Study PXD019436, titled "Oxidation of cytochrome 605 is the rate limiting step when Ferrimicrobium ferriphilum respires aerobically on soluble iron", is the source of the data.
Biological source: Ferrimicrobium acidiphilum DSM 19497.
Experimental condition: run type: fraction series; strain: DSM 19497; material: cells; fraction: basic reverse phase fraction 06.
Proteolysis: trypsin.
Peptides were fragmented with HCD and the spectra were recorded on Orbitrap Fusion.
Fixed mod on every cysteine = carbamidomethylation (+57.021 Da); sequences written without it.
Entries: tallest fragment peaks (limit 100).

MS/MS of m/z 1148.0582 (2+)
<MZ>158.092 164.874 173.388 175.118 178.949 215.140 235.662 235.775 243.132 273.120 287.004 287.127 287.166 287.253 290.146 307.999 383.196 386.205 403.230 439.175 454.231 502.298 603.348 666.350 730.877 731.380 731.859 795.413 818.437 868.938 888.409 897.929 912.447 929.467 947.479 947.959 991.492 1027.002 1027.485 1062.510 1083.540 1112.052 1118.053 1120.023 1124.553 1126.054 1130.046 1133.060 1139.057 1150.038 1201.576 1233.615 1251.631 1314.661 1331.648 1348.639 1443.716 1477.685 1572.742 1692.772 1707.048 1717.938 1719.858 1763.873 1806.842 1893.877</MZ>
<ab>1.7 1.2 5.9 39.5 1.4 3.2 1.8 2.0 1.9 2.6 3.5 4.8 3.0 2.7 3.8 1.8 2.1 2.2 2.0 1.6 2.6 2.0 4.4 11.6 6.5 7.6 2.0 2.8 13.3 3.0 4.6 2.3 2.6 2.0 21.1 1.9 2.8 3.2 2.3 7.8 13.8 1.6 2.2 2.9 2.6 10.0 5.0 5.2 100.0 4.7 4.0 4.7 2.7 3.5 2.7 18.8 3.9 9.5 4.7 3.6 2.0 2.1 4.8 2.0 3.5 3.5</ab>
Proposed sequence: ELASASFEELRDESQTVIDR (0.99)
Formula: C96H155N27O38; Theoretical neutral mass: 2294.1026 Da; Precursor mass error: -0.3 ppm; Matched intensity: 77%; From protein: Uncharacterized protein (FEAC_21220, A0A0D8FS95); Residues: 17-36; Precursor neutral mass: 2294.102 Da; Stretches of unproven order: A3-S4, F7-E8, L10-R11, S14-Q15
Peaks accounted for: 175.118 is y1; 290.146 is y2; 403.230 is y3; 502.298 is y4; 603.348 is y5; 818.437 is y7; 947.479 is y8; 1062.510 is y9; 666.350 is y11^2; 730.877 is y12^2; 868.938 is y14^2; 912.447 is y15^2; 947.959 is y16^2; 1027.002 is y18^2; 1083.540 is y19^2; 243.132 is b2; 1233.615 is b11; 1348.639 is b12; 1477.685 is b13; 1692.772 is b15; 158.092 is y1-NH3; 273.120 is y2-NH3; 386.205 is y3-NH3; 929.467 is y8-H2O; 1201.576 is y10-NH3; 1314.661 is y11-NH3; 1443.716 is y12-NH3; 1572.742 is y13-NH3; 1806.842 is y15-NH3; 383.196 is b4-H2O; 454.231 is b5-H2O; 888.409 is b16-H2O^2; 215.140 is a2; 1139.057 is parent-H2O^2; 731.380 is y12^2 13C